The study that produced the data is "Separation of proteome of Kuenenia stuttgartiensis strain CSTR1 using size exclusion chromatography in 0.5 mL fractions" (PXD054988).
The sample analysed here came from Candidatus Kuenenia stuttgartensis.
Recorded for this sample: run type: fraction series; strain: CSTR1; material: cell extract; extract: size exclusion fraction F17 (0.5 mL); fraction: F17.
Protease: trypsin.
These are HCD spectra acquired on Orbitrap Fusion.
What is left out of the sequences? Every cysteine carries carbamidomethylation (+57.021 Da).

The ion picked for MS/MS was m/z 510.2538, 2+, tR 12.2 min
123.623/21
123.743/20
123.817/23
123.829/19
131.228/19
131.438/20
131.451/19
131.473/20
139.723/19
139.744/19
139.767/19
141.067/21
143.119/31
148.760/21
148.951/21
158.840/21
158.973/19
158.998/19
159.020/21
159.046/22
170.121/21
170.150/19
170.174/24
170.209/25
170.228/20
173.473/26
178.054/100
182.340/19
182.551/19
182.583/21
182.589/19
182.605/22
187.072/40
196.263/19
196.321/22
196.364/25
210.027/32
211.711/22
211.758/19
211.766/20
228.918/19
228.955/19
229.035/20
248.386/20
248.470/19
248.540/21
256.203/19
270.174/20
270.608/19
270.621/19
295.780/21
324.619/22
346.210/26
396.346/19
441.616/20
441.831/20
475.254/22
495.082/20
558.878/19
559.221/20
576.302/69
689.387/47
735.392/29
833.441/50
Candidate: ADGSLTEAQK (confidence 99%)
Formula: C41H70N12O18 | Intensity explained: 16% | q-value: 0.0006 | Measured neutral mass: 1018.493 Da | Cleavage: one end was not made by the enzyme
Fragment assignments: [(187.072, "b2+"), (346.210, "y3+"), (475.254, "y4+"), (576.302, "y5+"), (689.387, "y6+"), (833.441, "y8+")]